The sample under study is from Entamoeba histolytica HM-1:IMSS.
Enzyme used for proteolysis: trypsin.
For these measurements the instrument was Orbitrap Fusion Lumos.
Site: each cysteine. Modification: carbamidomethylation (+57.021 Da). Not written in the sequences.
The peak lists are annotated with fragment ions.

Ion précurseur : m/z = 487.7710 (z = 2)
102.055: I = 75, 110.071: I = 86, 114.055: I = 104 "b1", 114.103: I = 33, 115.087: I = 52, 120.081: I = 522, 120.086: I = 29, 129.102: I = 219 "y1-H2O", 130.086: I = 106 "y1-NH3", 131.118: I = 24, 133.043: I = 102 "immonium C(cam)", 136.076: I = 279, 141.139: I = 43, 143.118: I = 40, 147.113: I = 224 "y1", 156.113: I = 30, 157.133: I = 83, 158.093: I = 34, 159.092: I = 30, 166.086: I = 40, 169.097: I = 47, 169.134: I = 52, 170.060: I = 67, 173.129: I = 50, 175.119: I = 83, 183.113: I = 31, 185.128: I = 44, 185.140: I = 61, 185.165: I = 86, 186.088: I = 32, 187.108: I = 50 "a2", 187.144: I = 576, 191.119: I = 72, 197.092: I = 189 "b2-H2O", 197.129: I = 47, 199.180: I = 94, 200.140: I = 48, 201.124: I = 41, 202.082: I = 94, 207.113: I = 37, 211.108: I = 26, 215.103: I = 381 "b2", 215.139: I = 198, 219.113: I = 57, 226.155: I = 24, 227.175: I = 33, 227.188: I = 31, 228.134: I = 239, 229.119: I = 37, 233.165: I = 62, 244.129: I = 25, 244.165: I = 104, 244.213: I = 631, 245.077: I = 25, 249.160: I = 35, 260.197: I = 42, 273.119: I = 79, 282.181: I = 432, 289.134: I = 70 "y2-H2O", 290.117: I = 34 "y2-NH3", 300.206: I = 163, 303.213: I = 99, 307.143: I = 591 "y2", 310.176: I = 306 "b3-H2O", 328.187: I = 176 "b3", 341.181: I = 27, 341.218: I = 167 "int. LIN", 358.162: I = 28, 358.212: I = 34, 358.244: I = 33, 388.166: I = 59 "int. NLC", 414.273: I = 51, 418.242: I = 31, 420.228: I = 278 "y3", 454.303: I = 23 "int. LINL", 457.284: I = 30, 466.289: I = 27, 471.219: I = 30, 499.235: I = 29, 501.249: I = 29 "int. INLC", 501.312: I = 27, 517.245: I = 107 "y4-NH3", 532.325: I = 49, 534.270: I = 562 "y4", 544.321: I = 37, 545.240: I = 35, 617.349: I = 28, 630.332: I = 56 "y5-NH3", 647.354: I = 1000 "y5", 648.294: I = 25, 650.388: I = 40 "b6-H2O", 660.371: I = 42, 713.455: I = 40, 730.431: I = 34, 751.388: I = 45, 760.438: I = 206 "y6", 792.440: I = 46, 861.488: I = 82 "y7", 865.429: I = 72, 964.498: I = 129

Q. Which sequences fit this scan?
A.
- [Acetyl]-ATLINLCK, 99%

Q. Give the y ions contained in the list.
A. y1, y2, y3, y4, y5, y6 and y7.

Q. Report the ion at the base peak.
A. m/z: 647.354 | Ion: y5 | Description: the last 5 residues (INLCK), charge 1+

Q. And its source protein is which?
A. Rubrerythrin, putative (EHI_134810, C4M030), residues 2 to 9.

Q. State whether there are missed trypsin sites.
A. Zero missed sites.